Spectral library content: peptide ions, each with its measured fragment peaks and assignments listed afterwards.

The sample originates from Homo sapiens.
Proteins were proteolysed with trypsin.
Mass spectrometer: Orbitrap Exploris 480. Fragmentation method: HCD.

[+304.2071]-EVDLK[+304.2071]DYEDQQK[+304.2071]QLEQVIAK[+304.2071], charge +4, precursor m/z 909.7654
<pre>
230.169 ... 53
232.176 ... 21
305.213 ... 28 <whole tag>
388.287 ... 13
434.255 ... 23 <b(1)>
451.318 ... 68 <y(1)>
522.355 ... 100 <y(2)>
533.324 ... 11 <b(2)>
635.439 ... 96 <y(3)>
648.351 ... 52 <b(3)>
654.884 ... 44 <b(6)^2>
734.507 ... 42 <y(4)>
800.937 ... 12 <b(8)^2>
802.108 ... 13 <b(12)^3>
845.122 ... 30
858.450 ... 43 <b(9)^2>
862.565 ... 30 <y(5)>
882.817 ... 26
905.760 ... 24
906.010 ... 23
925.831 ... 41
959.186 ... 14
961.579 ... 19
968.517 ... 52
991.609 ... 26 <y(6)>
997.236 ... 13
1001.539 ... 41
1039.234 ... 19
1104.692 ... 18 <y(7)>
1153.643 ... 14
1159.305 ... 11
1159.639 ... 49
1165.146 ... 17
1189.622 ... 11
1233.735 ... 11
1374.716 ... 14
1424.248 ... 13
1658.888 ... 14
1661.897 ... 12
1663.906 ... 29
</pre>
How sure: 0.99

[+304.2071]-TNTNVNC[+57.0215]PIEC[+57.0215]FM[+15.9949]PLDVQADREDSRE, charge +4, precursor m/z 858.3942
<pre>
183.149 ... 38 <internal PI-CO>
211.144 ... 15 <internal PI>
275.080 ... 10 <internal NC[+57.0215]>
302.174 ... 15
340.186 ... 12 <internal PIE>
359.196 ... 14
391.193 ... 77 <y(3)>
406.261 ... 11 <b(1)>
417.735 ... 15
520.304 ... 30 <b(2)>
554.771 ... 39
602.780 ... 31 <y(10)^2>
603.341 ... 10 <b(3)-H2O>
621.351 ... 29 <b(3)>
670.413 ... 11
727.426 ... 20
727.927 ... 59
735.394 ... 100 <b(4)>
765.361 ... 49 <y(13)^2>
791.361 ... 16 <y(6)>
806.467 ... 12 <a(5)>
806.880 ... 16
826.476 ... 16
826.977 ... 39
834.462 ... 47 <b(5)>
880.414 ... 22
948.505 ... 36 <b(6)>
960.429 ... 37 <y(16)-CH4SO^2>
992.428 ... 15 <y(16)^2>
1015.946 ... 13
1024.950 ... 43 <y(17)-CH4SO^2>
1056.943 ... 16 <y(17)^2>
1081.487 ... 11
1108.535 ... 16 <b(7)>
1121.510 ... 11
1130.019 ... 77 <y(19)-CH4SO^2>
1162.017 ... 25 <y(19)^2>
1204.554 ... 20 <y(10)>
1210.034 ... 11
1512.693 ... 11 <y(13)-NH3>
</pre>
How sure: 0.99

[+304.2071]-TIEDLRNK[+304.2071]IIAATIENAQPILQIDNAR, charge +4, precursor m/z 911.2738
<pre>
110.071 ... 9
120.081 ... 25
136.075 ... 8
175.119 ... 12 <y(1)>
183.149 ... 13 <internal PI-CO>
211.144 ... 10 <internal PI>
230.170 ... 13
233.180 ... 7
305.214 ... 14 <whole tag>
323.224 ... 12
360.198 ... 13 <y(3)>
388.287 ... 9
441.197 ... 7
451.319 ... 43
522.356 ... 8
564.402 ... 8
581.878 ... 7
588.309 ... 9 <y(5)>
683.416 ... 8 <b(13)^3>
693.420 ... 8
716.367 ... 16 <y(6)>
763.414 ... 28 <b(4)>
764.125 ... 25 <b(15)^3>
802.138 ... 30 <b(16)^3>
821.500 ... 6
825.817 ... 18 <b(17)^3>
829.451 ... 28 <y(7)>
831.497 ... 12
848.137 ... 11
868.504 ... 15 <b(18)^3>
894.496 ... 11
938.577 ... 8 <b(11)^2>
942.535 ... 10 <y(8)>
974.097 ... 10 <b(12)^2>
981.210 ... 7
1024.620 ... 10 <b(13)^2>
1039.587 ... 100 <y(9)>
1145.685 ... 6 <b(15)^2>
1167.647 ... 9 <y(10)>
1202.705 ... 8 <b(16)^2>
</pre>
How sure: 0.99